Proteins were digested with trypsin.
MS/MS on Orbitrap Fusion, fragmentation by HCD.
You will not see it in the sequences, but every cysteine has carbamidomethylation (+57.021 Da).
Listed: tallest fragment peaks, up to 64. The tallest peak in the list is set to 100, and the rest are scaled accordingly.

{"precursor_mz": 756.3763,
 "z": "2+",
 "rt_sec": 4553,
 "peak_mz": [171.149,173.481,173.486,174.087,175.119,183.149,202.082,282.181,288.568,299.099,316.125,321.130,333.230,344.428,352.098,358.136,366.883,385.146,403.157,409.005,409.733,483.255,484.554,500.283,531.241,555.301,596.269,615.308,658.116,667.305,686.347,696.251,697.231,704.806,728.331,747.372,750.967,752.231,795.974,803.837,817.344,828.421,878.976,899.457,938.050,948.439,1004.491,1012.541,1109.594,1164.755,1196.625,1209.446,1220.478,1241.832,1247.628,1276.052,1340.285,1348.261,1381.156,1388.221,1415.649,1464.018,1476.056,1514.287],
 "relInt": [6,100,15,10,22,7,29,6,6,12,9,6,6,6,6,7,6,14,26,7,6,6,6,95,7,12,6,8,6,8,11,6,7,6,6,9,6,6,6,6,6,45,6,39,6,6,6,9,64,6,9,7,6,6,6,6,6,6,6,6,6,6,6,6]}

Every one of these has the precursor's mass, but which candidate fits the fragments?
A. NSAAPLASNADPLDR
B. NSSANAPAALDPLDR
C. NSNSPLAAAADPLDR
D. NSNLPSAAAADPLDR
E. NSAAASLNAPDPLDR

Answer: C
A count of matched b and y ions gives 5 for A, 4 for B, 13 for C, 9 for D and 4 for E.

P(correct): 0.99
Annotated peaks:
174.087  a2
175.119  y1
202.082  b2
282.181  internal PLA
299.099  b3-NH3
316.125  b3
385.146  b4-H2O
403.157  b4
483.255  y4-NH3
500.283  y4
555.301  y11++
596.269  b6-NH3
615.308  y5
667.305  b7-NH3
686.347  y6
747.372  parent-H2O++
828.421  y8
899.457  y9
1012.541  y10
1109.594  y11
1196.625  y12